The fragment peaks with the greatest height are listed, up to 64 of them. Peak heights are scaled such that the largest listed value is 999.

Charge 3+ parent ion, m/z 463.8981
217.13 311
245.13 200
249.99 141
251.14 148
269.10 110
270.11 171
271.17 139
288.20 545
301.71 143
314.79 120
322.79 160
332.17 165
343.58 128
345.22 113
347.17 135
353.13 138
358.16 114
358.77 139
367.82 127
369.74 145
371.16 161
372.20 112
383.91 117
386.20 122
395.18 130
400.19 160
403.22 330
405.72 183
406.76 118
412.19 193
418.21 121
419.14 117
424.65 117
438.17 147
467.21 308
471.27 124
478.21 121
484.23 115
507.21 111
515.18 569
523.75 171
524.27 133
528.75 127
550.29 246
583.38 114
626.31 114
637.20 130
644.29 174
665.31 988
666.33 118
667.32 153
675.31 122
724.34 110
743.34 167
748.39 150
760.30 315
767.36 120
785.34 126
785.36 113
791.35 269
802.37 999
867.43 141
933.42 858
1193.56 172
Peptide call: VPFLMHDFDLR (99%)
Modified residues: none | Chemical formula: C65H96N16O16S | Precursor error: -13.4 ppm | Intensity explained: 44% | Cleavages seen: 8 of 10 | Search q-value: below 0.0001 | Precursor neutral mass: 1388.672 Da
Identified fragments:
- 271.17: y2-NH3+
- 288.20: y2+
- 386.20: y3-NH3+
- 403.22: y3+
- 467.21: y7++
- 515.18: internal-HDFD
- 523.75: y8++
- 550.29: y4+
- 626.31: internal-PFLMH
- 665.31: y5+
- 785.36: y6-NH3+
- 802.37: y6+
- 933.42: y7+
- 1193.56: y9+

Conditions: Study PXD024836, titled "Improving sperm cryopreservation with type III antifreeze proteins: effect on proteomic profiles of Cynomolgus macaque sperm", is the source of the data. Sample conditions: organism: Macaca fascicularis; material: sperm. enzyme=trypsin. These spectra were measured on timsTOF Pro.